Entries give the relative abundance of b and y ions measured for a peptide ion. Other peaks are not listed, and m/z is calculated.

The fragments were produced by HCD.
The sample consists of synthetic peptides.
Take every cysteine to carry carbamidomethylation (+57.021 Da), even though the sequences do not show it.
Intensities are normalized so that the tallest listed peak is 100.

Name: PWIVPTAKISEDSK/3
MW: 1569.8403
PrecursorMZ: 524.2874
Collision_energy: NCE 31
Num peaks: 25
147.113 9 y1
234.145 61 y2
284.139 63 b2
349.172 5 y3
397.223 40 b3
403.716 5 y7++
439.235 3 y8++
478.214 3 y4
489.759 3 y9++
496.292 24 b4
503.808 2 b9++
538.285 100 y10++
565.246 27 y5
587.819 30 y11++
644.361 16 y12++
669.359 8 b12++
678.330 30 y6
694.392 3 b6
737.401 25 y13++
765.429 6 b7
806.425 10 y7
877.463 8 y8
978.510 7 y9
1075.563 48 y10
1174.631 8 y11

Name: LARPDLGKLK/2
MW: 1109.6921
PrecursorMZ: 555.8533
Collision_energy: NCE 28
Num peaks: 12
147.113 58 y1
260.197 58 y2
341.230 17 b3
426.259 17 b8++
482.801 58 b9++
553.309 67 b5
558.397 42 y5
666.393 17 b6
723.415 33 b7
770.477 17 y7
851.510 100 b8
964.594 50 b9

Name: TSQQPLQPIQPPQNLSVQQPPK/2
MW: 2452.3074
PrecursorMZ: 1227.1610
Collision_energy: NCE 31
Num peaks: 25
244.166 6 y2
317.146 6 b3
341.218 42 y3
445.204 27 b4
469.277 1 y4
542.257 4 b5
597.336 6 y5
655.341 14 b6
666.867 7 y12++
696.404 2 y6
783.400 34 b7
835.965 3 y15++
896.520 2 y8
993.536 13 b9
1005.063 4 y18++
1010.563 7 y9
1121.595 7 b10
1138.621 1 y10
1235.674 7 y11
1315.700 6 b12
1332.727 100 y12
1443.759 8 b13
1460.786 8 y13
1670.922 44 y15
1798.981 1 y16

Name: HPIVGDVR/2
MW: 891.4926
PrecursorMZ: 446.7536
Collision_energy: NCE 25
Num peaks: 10
175.119 3 y1
235.119 22 b2
274.187 100 y2
348.203 2 b3
378.224 45 y7++
446.236 4 y4
545.304 17 y5
619.320 30 b6
658.388 17 y6
755.441 41 y7

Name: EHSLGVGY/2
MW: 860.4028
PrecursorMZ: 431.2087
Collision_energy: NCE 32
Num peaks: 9
182.081 100 y1
239.103 61 y2
267.109 34 b2
354.141 21 b3
467.225 2 b4
524.246 35 b5
595.309 10 y6
623.315 12 b6
680.336 9 b7

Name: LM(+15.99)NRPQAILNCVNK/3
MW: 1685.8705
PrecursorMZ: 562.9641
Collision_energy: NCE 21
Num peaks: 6
414.213 38 b7++
470.755 25 b8++
634.298 25 y5
713.883 100 y12++
747.382 38 y6
787.401 38 y13++

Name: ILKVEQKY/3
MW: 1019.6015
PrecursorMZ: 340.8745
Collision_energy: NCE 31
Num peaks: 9
182.081 82 y1
227.175 21 b2
310.176 92 y2
397.724 85 y6++
438.235 36 y3
454.266 43 y7++
567.277 28 y4
666.346 100 y5
794.441 37 y6

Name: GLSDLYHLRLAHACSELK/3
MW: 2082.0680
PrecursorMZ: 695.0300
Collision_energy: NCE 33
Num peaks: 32
147.113 32 y1
171.113 34 b2
258.145 9 b3
260.197 33 y2
373.172 15 b4
389.239 2 y3
422.703 3 y7++
476.271 8 y4
486.256 3 b5
528.285 7 b9++
592.814 11 y10++
620.346 9 b11++
636.302 18 y5
649.356 15 y11++
688.875 8 b12++
707.339 23 y6
717.885 53 y12++
724.394 3 b13++
786.378 3 b7
799.417 49 y13++
804.409 8 b14++
844.398 14 y7
847.925 3 b15++
855.959 47 y14++
899.462 6 b8
912.446 25 b16++
913.473 36 y15++
915.435 8 y8
956.989 100 y16++
1028.519 3 y9
1239.684 3 b11
1434.763 2 y12